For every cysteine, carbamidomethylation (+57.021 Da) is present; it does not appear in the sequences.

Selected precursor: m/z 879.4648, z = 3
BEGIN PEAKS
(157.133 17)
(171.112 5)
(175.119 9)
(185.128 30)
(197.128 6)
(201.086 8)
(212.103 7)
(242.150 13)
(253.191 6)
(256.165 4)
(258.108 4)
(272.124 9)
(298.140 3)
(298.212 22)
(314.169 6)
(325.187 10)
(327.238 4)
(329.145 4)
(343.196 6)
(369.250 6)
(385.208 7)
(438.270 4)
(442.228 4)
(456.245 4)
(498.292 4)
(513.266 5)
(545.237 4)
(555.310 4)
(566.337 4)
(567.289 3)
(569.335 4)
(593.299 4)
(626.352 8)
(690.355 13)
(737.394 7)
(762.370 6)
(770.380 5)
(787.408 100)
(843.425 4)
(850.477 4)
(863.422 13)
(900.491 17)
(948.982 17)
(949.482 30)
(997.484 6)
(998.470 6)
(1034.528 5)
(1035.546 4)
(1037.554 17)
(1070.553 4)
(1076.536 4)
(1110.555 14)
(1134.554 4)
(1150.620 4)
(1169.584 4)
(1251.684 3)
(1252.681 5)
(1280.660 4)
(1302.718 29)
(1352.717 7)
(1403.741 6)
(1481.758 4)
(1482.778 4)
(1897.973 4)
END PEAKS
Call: ALLAEAGLPDGFETTLHLPPPSYAR (prob. 98%)
Precursor error: +3.0 ppm
Bond coverage: 18 of 24
Species: Ruegeria pomeroyi
Assignments: 787.408 -> y7+ | 185.128 -> b2+ | 949.482 -> y17++ | 298.212 -> b3+ | 900.491 -> y8+ | 157.133 -> a2+ | 1037.554 -> y9+ | 690.355 -> y6+ | 242.150 -> internal AGL | 175.119 -> y1+ | 272.124 -> internal AEA | 201.086 -> internal AE | 626.352 -> b7+ | 1352.717 -> y12+ | 385.208 -> y7-H2O++ | 314.169 -> internal LAE | 369.250 -> b4+ | 770.380 -> y7-NH3+ | 1034.528 -> y19++ | 171.112 -> internal GL | 1252.681 -> y11+ isotope | 1150.620 -> y10+ | 258.108 -> internal EAG | 498.292 -> b5+ | 569.335 -> b6+ | 843.425 -> y15++ | 1481.758 -> y13+ | 329.145 -> internal AEAG | 1134.554 -> y21++ | 593.299 -> y5+ | 1251.684 -> y11+

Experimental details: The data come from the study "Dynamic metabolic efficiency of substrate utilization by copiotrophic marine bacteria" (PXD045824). Organisms in this study: Alteromonas macleodii and Ruegeria pomeroyi DSS-3. Sample conditions: strain: DSS-3; material: cells; medium: acetate. Digested with trypsin. Note that the instrument was Orbitrap Fusion.